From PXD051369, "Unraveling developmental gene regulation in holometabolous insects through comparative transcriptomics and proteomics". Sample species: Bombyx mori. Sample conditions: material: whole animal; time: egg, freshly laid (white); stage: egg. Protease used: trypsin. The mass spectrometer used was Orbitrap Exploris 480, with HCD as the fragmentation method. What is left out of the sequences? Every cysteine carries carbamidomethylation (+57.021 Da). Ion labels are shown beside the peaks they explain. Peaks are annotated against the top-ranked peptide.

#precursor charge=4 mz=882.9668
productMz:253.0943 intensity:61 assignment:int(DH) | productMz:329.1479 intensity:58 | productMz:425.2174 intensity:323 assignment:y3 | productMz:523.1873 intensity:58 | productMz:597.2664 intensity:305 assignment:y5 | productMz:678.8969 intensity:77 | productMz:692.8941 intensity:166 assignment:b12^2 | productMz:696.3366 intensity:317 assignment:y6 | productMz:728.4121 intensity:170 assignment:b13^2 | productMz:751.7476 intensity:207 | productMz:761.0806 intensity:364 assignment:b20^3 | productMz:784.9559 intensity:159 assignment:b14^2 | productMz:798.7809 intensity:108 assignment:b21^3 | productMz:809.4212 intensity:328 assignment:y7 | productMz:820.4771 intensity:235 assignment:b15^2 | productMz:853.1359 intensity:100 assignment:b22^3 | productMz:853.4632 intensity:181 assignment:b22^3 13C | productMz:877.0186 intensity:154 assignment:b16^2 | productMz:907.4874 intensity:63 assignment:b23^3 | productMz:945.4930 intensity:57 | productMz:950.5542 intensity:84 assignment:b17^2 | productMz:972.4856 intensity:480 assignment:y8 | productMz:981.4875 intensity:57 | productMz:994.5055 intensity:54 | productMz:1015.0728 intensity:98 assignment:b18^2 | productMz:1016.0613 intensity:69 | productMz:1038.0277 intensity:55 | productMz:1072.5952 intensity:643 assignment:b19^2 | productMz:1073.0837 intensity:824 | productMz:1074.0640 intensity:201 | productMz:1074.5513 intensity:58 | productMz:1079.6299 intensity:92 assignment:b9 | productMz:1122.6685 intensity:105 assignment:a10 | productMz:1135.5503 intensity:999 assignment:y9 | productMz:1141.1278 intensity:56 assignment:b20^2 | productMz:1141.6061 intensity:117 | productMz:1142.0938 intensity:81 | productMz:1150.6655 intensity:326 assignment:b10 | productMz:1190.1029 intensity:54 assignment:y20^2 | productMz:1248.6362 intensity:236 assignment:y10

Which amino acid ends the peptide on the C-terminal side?
Arginine, symbol R.

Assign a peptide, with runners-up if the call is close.
ILTERPQLQAPHALALFEDHIYYLVGDSYR
Match confidence: confident
Other contenders: nothing close

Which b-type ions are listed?
b9, b10, b12, b13, b14, b15, b16, b17, b18, b19, b20, b21, b22 and b23.

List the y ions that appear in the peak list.
y3, y5, y6, y7, y8, y9, y10 and y20.